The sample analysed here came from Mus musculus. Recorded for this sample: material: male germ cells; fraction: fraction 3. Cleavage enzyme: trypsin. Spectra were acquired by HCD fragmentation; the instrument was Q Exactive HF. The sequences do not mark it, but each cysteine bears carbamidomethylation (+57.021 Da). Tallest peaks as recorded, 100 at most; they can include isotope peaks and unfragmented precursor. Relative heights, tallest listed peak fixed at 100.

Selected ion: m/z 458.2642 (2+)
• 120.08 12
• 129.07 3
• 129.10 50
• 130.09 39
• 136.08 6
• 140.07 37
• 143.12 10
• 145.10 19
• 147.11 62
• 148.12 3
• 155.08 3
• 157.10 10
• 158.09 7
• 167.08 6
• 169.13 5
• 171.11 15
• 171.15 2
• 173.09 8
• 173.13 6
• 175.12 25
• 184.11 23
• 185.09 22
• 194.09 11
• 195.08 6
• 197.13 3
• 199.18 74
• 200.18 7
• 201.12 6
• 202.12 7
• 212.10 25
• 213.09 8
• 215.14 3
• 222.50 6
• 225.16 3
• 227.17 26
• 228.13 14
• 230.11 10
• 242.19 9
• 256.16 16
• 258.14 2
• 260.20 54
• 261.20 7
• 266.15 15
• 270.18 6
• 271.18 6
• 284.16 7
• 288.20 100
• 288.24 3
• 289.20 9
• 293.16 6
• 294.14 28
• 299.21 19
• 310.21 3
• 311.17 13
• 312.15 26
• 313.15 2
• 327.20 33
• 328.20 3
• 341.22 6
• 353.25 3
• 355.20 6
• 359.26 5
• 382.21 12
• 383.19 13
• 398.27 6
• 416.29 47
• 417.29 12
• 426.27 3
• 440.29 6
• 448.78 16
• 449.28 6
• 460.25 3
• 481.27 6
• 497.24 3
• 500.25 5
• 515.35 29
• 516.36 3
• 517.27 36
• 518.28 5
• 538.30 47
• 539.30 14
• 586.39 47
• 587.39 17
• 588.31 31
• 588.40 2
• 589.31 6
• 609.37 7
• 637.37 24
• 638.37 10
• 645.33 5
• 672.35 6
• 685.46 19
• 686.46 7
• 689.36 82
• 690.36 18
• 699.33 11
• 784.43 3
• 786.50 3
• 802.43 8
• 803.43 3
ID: LLTAGGDLR
Est. probability: 99%
Mods: none
Precursor error: -5.1 ppm
Matched intensity: 31%
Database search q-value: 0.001
Protein match: Inactive serine/threonine-protein kinase TEX14 (Tex14, Q7M6U3)
Position in protein: 108-116
Protein's organism: Mus musculus
Neutral mass: 914.514 Da
Order taken from the database: G6-D7
Ions assigned: 288.20 is y2+ | 689.36 is y7+ | 199.18 is a2+ | 517.27 is y5+ | 588.31 is y6+ | 227.17 is b2+ | 175.12 is y1+ | 212.10 is TAG-H2O internal | 690.36 is y7+ isotope | 230.11 is TAG internal | 289.20 is y2+ isotope | 802.43 is y8+ | 200.18 is a2+ isotope | 158.09 is y1-NH3+ | 589.31 is y6+ isotope | 271.18 is y2-NH3+ | 500.25 is y5-NH3+ | 310.21 is b3-H2O+ | 460.25 is y4+ | 784.43 is y8-H2O+